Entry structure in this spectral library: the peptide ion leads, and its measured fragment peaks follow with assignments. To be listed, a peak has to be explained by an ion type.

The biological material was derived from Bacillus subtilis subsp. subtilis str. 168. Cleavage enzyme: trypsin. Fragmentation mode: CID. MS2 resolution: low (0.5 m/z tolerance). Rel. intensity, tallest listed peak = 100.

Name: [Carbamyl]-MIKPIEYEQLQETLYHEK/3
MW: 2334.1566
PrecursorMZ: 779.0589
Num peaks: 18
345.13 20 y(5)++
576.28 15 y(4)
581.26 12 y(9)++
683.68 10 y(16)+++
689.41 10 y(5)
755.48 15 b(6)
790.45 15 y(6)
918.51 9 b(7)
919.47 37 y(7)
920.51 14 y(7) 13C
960.76 100 y(15)++
1024.75 25 y(16)++
1030.68 22 b(16)++
1047.51 40 y(8) or b(8)
1081.30 10 y(17)++
1095.31 13 b(17)++
1160.56 10 y(9)
1175.60 12 b(9)
Match probability: 85%

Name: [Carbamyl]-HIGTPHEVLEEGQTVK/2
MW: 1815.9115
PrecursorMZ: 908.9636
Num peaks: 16
661.38 18 y(6)
683.59 14 y(12)++
734.09 18 y(13)++
790.52 19 y(7)
809.98 16 y(15)-H2O++
819.01 66 y(15)++
897.52 21 b(8)-NH3
1002.75 22 y(9)
1003.59 10 y(9) 13C
1268.70 16 y(11)
1285.70 10 b(11)
1286.57 9 b(11) 13C
1365.75 100 y(12)
1366.77 31 y(12) 13C
1523.92 27 y(14)
1524.94 16 y(14) 13C
Match probability: 90%